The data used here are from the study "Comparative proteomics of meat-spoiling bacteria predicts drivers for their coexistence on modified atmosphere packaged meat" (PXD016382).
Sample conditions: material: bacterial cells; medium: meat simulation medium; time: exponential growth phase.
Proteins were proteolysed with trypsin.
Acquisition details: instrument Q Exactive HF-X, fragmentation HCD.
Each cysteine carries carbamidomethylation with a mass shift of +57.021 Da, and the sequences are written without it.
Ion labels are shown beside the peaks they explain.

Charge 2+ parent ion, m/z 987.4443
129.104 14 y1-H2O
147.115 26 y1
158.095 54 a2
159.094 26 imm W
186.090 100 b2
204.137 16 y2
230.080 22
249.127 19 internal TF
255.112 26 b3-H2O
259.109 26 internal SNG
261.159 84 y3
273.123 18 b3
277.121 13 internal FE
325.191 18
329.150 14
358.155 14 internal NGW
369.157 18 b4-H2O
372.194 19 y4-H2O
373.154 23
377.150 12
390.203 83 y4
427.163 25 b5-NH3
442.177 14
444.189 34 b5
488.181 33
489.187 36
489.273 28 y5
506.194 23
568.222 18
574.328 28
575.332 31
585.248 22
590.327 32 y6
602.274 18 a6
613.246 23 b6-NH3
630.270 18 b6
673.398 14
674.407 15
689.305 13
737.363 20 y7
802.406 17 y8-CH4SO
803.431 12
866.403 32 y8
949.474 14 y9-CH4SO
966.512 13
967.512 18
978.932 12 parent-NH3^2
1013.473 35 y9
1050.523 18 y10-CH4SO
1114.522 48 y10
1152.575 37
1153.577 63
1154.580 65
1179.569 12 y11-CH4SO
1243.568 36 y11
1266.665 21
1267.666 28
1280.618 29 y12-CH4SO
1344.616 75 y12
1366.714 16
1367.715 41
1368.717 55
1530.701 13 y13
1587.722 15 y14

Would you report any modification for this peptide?
Yes, the peptide is modified: oxidation on M12.

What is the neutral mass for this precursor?
1972.874 Da, the result of (m/z minus 1.00728) times 2.

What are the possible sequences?
NASNGWTETFEM[+15.9949]TVEGGK, firm